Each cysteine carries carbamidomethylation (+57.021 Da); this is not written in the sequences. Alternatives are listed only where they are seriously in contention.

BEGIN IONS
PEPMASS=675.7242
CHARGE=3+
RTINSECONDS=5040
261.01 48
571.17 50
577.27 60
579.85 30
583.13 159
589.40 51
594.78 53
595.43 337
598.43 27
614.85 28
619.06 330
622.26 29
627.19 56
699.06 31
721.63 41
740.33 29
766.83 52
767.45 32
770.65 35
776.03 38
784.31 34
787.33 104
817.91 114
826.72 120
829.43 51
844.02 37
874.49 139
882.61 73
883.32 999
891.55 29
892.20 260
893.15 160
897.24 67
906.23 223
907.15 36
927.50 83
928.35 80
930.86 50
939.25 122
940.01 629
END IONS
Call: LTSAIKVALQNKEGPTLIE
Match confidence: firm, 99%
Formula: C90H157N23O29; Calculated mass: 2024.1518 Da; Precursor error: -0.5 ppm; Explained intensity: 47%; Backbone bonds with an ion: 8 of 18; From protein: Probable pyruvate decarboxylase Pdc101 (pdc101, Q92345); Organism: Schizosaccharomyces pombe; Observed mass: 2024.151 Da
Annotated peaks: y(2) 261.01, y(14)^2+ 770.65, y(17)^2+ 906.23, b(8) 784.31, b(13)^2+ 699.06, b(15)^2+ 776.03, b(16)^2+ 826.72, b(17)^2+ 883.32, b(18)^2+ 940.01, y(7)-H2O 740.33, b(17)-NH3^2+ or b(17)-H2O^2+ 874.49

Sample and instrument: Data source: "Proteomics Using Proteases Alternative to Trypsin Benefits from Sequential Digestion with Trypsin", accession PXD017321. Organism: Schizosaccharomyces pombe OY26. Cells lysed in RIPA with protease inhibitors, short in-gel run on 4-12% Bis-Tris gel, reduction/alkylation, in-gel digestion (AspN or GluC, 16 h), C18 StageTip desalting; nanoLC C18 110 min gradient, Orbitrap Elite, top-20 CID in ion trap. The sample: strain: oy26; material: whole cell lysate; extract: in-gel digest with GluC. Protease used: Glu-C. The mass spectrometer used was LTQ Orbitrap Elite, with CID as the fragmentation method. MS2 resolution: low (0.5 m/z tolerance).